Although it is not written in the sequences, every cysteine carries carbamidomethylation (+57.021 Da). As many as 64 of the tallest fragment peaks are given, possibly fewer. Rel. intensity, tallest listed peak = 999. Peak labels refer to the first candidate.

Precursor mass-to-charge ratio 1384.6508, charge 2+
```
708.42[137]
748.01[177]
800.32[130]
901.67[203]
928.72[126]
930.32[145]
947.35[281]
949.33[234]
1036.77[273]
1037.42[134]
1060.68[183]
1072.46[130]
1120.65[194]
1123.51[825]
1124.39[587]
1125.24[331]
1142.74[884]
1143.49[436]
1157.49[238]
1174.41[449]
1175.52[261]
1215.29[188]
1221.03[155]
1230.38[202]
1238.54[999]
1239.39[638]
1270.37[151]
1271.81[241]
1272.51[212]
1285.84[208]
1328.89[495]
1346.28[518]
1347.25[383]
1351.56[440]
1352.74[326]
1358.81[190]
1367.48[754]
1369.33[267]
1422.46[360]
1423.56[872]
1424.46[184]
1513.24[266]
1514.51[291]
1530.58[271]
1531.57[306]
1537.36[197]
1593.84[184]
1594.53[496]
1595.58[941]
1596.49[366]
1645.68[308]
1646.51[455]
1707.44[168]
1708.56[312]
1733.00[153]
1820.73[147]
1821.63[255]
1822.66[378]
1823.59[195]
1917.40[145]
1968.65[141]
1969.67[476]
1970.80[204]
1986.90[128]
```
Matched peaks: none
Call: not identified
Measured neutral mass: 2767.287 Da

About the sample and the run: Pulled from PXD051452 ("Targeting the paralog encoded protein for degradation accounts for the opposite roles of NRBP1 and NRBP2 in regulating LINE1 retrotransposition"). The specimen is from Homo sapiens. The sample: strain: MCF-7; material: cells; extract: immunoprecipitate, in-gel trypsin digest. For digestion, trypsin was used. Fragments were measured at unit resolution, so match them within 0.5 m/z.